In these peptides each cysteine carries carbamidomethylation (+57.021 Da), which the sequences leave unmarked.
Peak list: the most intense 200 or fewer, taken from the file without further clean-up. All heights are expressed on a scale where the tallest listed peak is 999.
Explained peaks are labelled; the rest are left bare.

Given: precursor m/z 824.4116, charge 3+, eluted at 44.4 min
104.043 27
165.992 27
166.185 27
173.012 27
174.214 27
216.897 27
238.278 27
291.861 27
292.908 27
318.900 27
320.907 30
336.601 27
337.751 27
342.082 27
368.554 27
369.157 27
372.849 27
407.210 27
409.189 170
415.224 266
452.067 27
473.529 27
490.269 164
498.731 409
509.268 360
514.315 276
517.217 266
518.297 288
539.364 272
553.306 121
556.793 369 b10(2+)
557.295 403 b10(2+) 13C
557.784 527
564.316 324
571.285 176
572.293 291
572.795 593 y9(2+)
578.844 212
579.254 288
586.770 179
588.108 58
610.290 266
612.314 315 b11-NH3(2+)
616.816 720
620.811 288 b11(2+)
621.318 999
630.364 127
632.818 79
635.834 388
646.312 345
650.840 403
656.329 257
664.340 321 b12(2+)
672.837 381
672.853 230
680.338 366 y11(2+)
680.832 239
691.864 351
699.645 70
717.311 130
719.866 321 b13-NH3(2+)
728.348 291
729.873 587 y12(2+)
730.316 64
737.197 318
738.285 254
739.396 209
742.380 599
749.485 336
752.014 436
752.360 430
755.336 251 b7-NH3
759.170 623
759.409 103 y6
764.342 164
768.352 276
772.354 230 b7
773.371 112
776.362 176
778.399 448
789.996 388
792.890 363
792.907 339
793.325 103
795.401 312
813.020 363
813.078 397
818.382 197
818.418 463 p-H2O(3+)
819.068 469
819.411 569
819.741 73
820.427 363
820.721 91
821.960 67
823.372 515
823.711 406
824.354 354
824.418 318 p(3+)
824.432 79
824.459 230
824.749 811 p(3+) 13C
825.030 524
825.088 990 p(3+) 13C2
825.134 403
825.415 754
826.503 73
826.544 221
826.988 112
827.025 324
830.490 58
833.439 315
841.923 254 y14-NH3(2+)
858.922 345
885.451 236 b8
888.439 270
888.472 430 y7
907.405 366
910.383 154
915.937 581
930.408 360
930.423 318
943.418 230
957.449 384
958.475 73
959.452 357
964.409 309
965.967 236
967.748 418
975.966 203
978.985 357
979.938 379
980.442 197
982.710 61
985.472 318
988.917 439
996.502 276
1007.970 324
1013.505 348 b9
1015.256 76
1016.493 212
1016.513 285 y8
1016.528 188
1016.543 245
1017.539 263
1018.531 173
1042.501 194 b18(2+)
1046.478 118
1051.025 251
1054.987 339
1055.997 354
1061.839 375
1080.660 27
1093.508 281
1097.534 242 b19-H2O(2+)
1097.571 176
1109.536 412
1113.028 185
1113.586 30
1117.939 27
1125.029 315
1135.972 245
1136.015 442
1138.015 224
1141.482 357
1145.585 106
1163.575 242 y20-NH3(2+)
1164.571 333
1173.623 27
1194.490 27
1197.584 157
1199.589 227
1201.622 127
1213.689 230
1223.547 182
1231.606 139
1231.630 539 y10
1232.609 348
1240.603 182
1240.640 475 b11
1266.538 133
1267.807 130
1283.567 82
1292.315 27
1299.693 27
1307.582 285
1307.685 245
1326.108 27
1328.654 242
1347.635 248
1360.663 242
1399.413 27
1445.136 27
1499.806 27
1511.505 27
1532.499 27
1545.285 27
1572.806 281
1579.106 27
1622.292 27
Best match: KPASEMQLQVQSQQEELEQLK
Certainty: very likely
Modified residues: none
Molecular formula: C104H175N29O38S
Monoisotopic mass: 2470.2374 Da
Precursor error: -9.9 ppm
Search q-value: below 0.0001
From protein: TBC1 domain family member 2B (TBC1D2B, Q9UPU7)
Protein positions: 335-355
Neutral mass: 2470.213 Da
Order not fixed by the main ion series: K1-Q7, E16-E18, Q19-K21

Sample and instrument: The sample was taken from Homo sapiens. Digestion enzyme: trypsin. MS/MS acquired on autoflex.